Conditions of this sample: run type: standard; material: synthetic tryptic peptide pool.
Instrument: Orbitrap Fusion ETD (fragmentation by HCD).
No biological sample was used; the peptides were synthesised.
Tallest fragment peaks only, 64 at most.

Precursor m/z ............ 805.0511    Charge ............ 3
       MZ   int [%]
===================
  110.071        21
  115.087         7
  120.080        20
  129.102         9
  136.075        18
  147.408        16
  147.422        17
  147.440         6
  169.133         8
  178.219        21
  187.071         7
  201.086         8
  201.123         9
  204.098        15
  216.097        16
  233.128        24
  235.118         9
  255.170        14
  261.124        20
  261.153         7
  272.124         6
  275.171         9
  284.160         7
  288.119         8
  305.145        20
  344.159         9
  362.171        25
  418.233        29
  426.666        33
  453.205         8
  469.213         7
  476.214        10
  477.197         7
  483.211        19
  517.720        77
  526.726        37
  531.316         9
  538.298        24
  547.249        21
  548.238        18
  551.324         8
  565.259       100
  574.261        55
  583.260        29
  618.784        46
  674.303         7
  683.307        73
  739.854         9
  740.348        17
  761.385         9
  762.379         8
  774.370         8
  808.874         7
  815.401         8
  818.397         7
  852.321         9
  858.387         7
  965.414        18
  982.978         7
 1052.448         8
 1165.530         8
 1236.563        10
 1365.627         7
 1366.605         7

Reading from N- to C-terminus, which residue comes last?
Residue: alanine (A).

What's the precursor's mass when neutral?
2412.131 Da, from (m/z − 1.00728) × 3.

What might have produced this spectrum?
HPSHDYDISLAELSSPVPYTNA
Confidence: very strong

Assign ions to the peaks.
110.07 -> imm. H | 136.08 -> imm. Y | 187.07 -> y2-17 | 201.09 -> internal AE | 201.12 -> internal IS | 204.10 -> y2 | 216.10 -> internal TN | 233.13 -> internal PY-28 | 235.12 -> b2 | 261.12 -> internal PY | 272.12 -> internal SSP | 284.16 -> internal SPV | 288.12 -> y3-17 | 305.15 -> y3 | 344.16 -> internal PYT-18 | 362.17 -> internal PYT | 426.67 -> b7^2 | 476.21 -> internal PYTN | 483.21 -> b8^2 | 517.72 -> b9-18^2 | 526.73 -> b9^2 | 547.25 -> y5-18 | 548.24 -> y5-17 | 565.26 -> y5 | 574.26 -> b10-18^2 | 583.26 -> b10^2 | 618.78 -> b11^2 | 674.30 -> b12-18^2 | 683.31 -> b12^2 | 739.85 -> b13^2 | 761.39 -> y7 | 762.38 -> y7 isotope | 774.37 -> b14-18^2 | 852.32 -> b7 | 965.41 -> b8 | 1052.45 -> b9 | 1165.53 -> b10 | 1236.56 -> b11 | 1365.63 -> b12

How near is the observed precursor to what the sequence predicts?
Expected m/z 805.0484; deviation +3.4 ppm.